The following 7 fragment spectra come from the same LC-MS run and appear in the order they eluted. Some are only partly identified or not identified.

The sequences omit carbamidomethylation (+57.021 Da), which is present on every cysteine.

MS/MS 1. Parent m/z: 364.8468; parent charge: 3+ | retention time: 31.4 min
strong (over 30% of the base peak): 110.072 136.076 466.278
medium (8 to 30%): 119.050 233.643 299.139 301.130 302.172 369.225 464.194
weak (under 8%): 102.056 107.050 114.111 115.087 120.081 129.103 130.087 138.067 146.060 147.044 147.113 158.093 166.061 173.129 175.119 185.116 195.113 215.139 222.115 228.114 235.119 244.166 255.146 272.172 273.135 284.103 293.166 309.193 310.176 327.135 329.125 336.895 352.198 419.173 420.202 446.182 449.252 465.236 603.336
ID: YYYHPPPR [very high, 99%]
Modified residues: none
Chemical formula: C54H69N13O12
Bond coverage: 7 of 7
Residues whose order the peaks leave open: none
Labelled peaks: [(175.12, "y1 +R"), (272.17, "y2 +P"), (369.23, "y3 +P"), (185.12, "y3(2+)"), (466.28, "y4 +P"), (233.64, "y4(2+)"), (603.34, "y5 +H"), (302.17, "y5(2+)"), (465.24, "y7(2+) +YY"), (327.14, "b2 +YY"), (158.09, "y1-NH3"), (255.15, "y2-NH3"), (352.20, "y3-NH3"), (449.25, "y4-NH3"), (299.14, "a2"), (195.11, "internal PP"), (235.12, "internal HP"), (273.14, "internal YH-CO"), (301.13, "internal YH"), (464.19, "internal YYH"), (110.07, "H immonium"), (136.08, "Y immonium")]

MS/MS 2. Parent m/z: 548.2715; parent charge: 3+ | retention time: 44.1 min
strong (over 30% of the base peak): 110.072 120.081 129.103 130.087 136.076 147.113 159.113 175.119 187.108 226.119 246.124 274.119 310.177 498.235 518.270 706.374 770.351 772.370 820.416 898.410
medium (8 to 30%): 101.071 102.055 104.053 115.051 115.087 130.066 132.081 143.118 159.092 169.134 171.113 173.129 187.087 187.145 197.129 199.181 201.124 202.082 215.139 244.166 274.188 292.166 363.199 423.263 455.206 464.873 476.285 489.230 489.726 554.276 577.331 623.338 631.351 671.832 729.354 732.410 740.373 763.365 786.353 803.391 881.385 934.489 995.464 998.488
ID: VSNSEKDIM[Oxidation]AEIYK [very high, 99%]
Modified residues: oxidation on M9
Chemical formula: C70H115N17O26S
Bond coverage: 8 of 13
Residues whose order the peaks leave open: S4-K6, D7-M9, A10-E11
Labelled peaks: [(147.11, "y1 +K"), (310.18, "y2 +Y"), (423.26, "y3 +I"), (623.34, "y5 +AE"), (998.49, "y8 +DIM[Oxidation]"), (671.83, "y11(2+) +SEK"), (772.37, "y13(2+) +SN"), (187.11, "b2 +VS"), (129.10, "y1-H2O"), (130.09, "y1-NH3"), (292.17, "y2-H2O"), (706.37, "y6-CH4SO"), (934.49, "y8-CH4SO"), (740.37, "y13-CH4SO(2+)"), (763.37, "y13-H2O(2+)"), (159.11, "a2"), (102.06, "E immonium"), (104.05, "M immonium"), (136.08, "Y immonium")]
Likely interfering peptide: VPQTDMTFR, charge 2, m/z 547.77; its peaks: y1 175.12, b2 197.13, y4 554.28, y6 770.35, y7 898.41, y8 995.46

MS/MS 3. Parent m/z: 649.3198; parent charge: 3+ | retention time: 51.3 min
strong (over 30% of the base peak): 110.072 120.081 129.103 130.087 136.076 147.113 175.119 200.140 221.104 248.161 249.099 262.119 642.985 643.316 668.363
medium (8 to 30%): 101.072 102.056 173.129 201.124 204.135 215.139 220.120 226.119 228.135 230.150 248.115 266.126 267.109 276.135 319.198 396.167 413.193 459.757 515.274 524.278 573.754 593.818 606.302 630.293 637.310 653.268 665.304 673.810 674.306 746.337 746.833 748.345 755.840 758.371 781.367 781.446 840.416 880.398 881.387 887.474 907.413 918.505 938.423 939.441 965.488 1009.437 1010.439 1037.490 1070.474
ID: QHFQELDEHISYVATK picked at isotope +1 [high, 90%]
Modified residues: none
Chemical formula: C87H129N23O28
Bond coverage: 10 of 15
Residues whose order the peaks leave open: Q4-D7, S11-V13
Labelled peaks: [(147.11, "y1 +K"), (248.16, "y2 +T"), (319.20, "y3 +A"), (668.36, "y6 +SYV"), (781.45, "y7 +I"), (918.51, "y8 +H"), (459.76, "y8(2+)"), (524.28, "y9(2+) +E"), (840.42, "y14(2+)"), (606.30, "y15(3+) +H"), (266.13, "b2 +QH"), (413.19, "b3 +F"), (129.10, "y1-H2O"), (130.09, "y1-NH3"), (230.15, "y2-H2O"), (201.12, "y4-NH3(2+)"), (515.27, "y9-H2O(2+)"), (758.37, "y13-NH3(2+)"), (248.12, "b2-H2O"), (249.10, "b2-NH3"), (396.17, "b3-NH3"), (653.27, "b5-NH3"), (880.40, "b7-H2O"), (881.39, "b7-NH3"), (1009.44, "b8-H2O"), (573.75, "b9-H2O(2+)"), (630.29, "b10-H2O(2+)"), (673.81, "b11-H2O(2+)"), (674.31, "b11-NH3(2+)"), (755.84, "b12-NH3(2+)"), (101.07, "a1"), (642.99, "parent-H2O(3+)"), (643.32, "parent-NH3(3+)"), (267.11, "internal EH"), (276.14, "internal FQ"), (102.06, "E immonium"), (110.07, "H immonium"), (120.08, "F immonium"), (136.08, "Y immonium"), (1010.44, "b8-H2O 13C")]

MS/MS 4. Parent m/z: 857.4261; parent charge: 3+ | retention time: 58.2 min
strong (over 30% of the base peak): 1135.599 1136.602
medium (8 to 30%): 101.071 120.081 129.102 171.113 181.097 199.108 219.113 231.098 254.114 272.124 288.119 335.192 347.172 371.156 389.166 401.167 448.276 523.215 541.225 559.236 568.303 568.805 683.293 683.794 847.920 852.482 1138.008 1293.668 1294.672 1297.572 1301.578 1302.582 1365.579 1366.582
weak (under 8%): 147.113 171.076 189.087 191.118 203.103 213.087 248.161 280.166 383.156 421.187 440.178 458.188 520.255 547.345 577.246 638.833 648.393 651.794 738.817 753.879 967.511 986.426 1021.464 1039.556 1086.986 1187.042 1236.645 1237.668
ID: EVSKAASADSTTEGTPADGFTVLSTK [high, 90%]
Modified residues: none
Chemical formula: C108H176N28O44
Bond coverage: 11 of 25
Residues whose order the peaks leave open: E1-E13, P16-A17, G19-F20
Labelled peaks: [(147.11, "y1 +K"), (248.16, "y2 +T"), (335.19, "y3 +S"), (448.28, "y4 +L"), (547.35, "y5 +V"), (648.39, "y6 +T"), (852.48, "y8 +GF"), (967.51, "y9 +D"), (1135.60, "y11 +PA"), (568.30, "y11(2+)"), (1236.65, "y12 +T"), (1293.67, "y13 +G"), (129.10, "y1-H2O"), (288.12, "internal TEG"), (389.17, "internal TTEG"), (120.08, "F immonium"), (568.81, "y11(2+) 13C"), (1136.60, "y11 13C"), (1294.67, "y13 13C")]
Likely interfering peptide: PTVTMMQVEEKPDVTYSDVGGCK, charge 3, m/z 857.73; its peaks: b2 199.11, y4 421.19, y5 520.26, y9 986.43, y12 1297.57

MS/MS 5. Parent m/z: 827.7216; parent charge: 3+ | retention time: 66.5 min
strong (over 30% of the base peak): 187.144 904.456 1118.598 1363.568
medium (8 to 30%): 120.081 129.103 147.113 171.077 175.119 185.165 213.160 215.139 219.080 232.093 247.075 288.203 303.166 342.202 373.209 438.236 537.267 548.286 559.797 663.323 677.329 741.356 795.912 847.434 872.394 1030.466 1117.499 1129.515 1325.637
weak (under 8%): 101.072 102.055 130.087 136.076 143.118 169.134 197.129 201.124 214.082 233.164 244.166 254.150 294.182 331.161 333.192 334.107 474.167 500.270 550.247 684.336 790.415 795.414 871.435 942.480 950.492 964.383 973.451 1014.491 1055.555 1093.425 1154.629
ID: RLMVSM[Oxidation]LDRDMSGTMGFNEFK [low, 55%] or RLM[Oxidation]VSMLDRDMSGTMGFNEFK [low, 40%] or RLMVSMLDRDM[Oxidation]SGTMGFNEFK [very low, 5%]
These differ only in where the modification sits.
Labelled peaks, taking the likeliest candidate: [(147.11, "y1 +K"), (294.18, "y2 +F"), (537.27, "y4 +NE"), (684.34, "y5 +F"), (741.36, "y6 +G"), (872.39, "y7 +M"), (973.45, "y8 +T"), (1030.47, "y9 +G"), (1117.50, "y10 +S"), (1363.57, "y12 +DM"), (201.12, "b3(2+) +RLM"), (559.80, "b9(2+)"), (129.10, "y1-H2O"), (130.09, "y1-NH3"), (550.25, "y10-H2O(2+)"), (334.11, "internal DMS"), (102.06, "E immonium"), (120.08, "F immonium")]

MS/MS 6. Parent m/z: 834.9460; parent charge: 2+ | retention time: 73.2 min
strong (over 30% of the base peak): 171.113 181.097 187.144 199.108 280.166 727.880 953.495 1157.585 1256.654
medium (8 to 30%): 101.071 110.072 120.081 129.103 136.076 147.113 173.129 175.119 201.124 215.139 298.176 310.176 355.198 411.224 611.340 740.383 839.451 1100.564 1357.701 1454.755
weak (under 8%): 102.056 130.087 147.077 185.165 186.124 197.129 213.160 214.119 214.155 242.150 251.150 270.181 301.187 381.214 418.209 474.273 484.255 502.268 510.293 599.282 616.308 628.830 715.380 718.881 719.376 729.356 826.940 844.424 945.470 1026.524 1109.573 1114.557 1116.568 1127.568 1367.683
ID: TIPTVGFNVETVTYK [very high, 99%]
Modified residues: none
Chemical formula: C77H121N17O24
Bond coverage: 13 of 14
Residues whose order the peaks leave open: T1-I2
Labelled peaks: [(147.11, "y1 +K"), (310.18, "y2 +Y"), (411.22, "y3 +T"), (510.29, "y4 +V"), (611.34, "y5 +T"), (740.38, "y6 +E"), (839.45, "y7 +V"), (953.50, "y8 +N"), (1100.56, "y9 +F"), (1157.59, "y10 +G"), (1256.65, "y11 +V"), (628.83, "y11(2+)"), (1357.70, "y12 +T"), (1454.76, "y13 +P"), (727.88, "y13(2+)"), (215.14, "b2 +TI"), (129.10, "y1-H2O"), (130.09, "y1-NH3"), (718.88, "y13-H2O(2+)"), (197.13, "b2-H2O"), (187.14, "a2"), (171.11, "internal PT-CO"), (173.13, "internal TV-CO"), (181.10, "internal PT-H2O"), (186.12, "internal NV-CO"), (199.11, "internal PT"), (201.12, "internal TV"), (214.12, "internal NV"), (280.17, "internal PTV-H2O"), (298.18, "internal PTV"), (355.20, "internal PTVG"), (418.21, "internal VGFN"), (502.27, "internal PTVGF"), (616.31, "internal PTVGFN"), (102.06, "E immonium"), (120.08, "F immonium"), (136.08, "Y immonium"), (719.38, "y13-H2O(2+) 13C")]

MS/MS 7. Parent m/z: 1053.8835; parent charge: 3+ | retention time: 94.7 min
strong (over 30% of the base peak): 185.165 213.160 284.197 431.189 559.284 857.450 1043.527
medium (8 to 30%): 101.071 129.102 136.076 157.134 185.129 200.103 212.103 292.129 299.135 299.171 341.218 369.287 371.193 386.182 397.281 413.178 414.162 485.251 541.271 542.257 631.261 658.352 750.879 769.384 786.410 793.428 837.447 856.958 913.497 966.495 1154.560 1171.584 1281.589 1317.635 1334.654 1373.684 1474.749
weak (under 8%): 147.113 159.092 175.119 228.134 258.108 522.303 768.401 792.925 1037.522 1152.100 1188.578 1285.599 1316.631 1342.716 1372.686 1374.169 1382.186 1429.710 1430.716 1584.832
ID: IVAIGTSDLDKTQLEQLYQWAQVKPNSN [very high, 99%]
Modified residues: none
Chemical formula: C140H223N37O46
Bond coverage: 14 of 27
Residues whose order the peaks leave open: I1-V2, G5-Q13, L14-E15, P25-N28
Labelled peaks: [(431.19, "y4"), (559.28, "y5 +K"), (658.35, "y6 +V"), (786.41, "y7 +Q"), (857.45, "y8 +A"), (1043.53, "y9 +W"), (1171.58, "y10 +Q"), (1334.65, "y11 +Y"), (1382.19, "y24(2+)"), (213.16, "b2 +IV"), (284.20, "b3 +A"), (397.28, "b4 +I"), (1342.72, "b13"), (792.93, "b15(2+) +LE"), (856.96, "b16(2+) +Q"), (913.50, "b17(2+) +L"), (1152.10, "b20(2+) +YQW"), (413.18, "y4-H2O"), (414.16, "y4-NH3"), (541.27, "y5-H2O"), (542.26, "y5-NH3"), (768.40, "y7-H2O"), (769.38, "y7-NH3"), (1154.56, "y10-NH3"), (1316.63, "y11-H2O"), (1429.71, "y12-H2O"), (1430.72, "y12-NH3"), (185.17, "a2"), (369.29, "a4"), (157.13, "internal AI-CO"), (185.13, "internal AI"), (200.10, "internal AQ"), (212.10, "internal PN"), (228.13, "internal QV"), (258.11, "internal EQ"), (292.13, "internal YQ"), (299.14, "internal PNS"), (299.17, "internal AQV"), (341.22, "internal VAIG"), (371.19, "internal QLE"), (386.18, "internal QWA"), (485.25, "internal WAQV"), (101.07, "Q immonium"), (136.08, "Y immonium"), (159.09, "W immonium"), (793.43, "b15(2+) 13C")]

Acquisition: The sample derives from Homo sapiens. Sample conditions: material: bladder tissue; method: LC-MS/MS, Q Exactive HF. Fragmentation by HCD.